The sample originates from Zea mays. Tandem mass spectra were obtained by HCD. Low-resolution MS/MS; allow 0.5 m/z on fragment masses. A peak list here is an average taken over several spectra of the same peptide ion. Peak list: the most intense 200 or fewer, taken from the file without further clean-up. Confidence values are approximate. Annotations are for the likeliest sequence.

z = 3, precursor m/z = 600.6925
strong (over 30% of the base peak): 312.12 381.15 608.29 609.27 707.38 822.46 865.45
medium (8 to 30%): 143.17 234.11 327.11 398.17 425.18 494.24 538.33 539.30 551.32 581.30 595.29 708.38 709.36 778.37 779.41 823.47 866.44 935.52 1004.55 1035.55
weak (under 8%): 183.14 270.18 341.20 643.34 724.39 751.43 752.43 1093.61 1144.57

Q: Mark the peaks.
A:
y2	234.11
y3	381.15
y4	494.24
y5	551.32
y6	608.29
y7	707.38
y8	778.37
y9	865.45
y11	1035.55
b5^2+	270.18
b8	822.46
b9	935.52
b11	1093.61
b10-H2O	1004.55
b11-H2O^2+	538.33
y6 isotope	609.27
y7 isotope	708.38
y8 isotope	779.41
b8 isotope	823.47
y9 isotope	866.44

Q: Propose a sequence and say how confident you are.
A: VKPDVILGLSAVGGLFSK [very strong]

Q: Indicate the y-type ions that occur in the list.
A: y2, y3, y4, y5, y6, y7, y8, y9 and y11.

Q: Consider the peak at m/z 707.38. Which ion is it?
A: You are looking at y7 at m/z 707.38, which corresponds to the last 7 residues (VGGLFSK), charge 1+.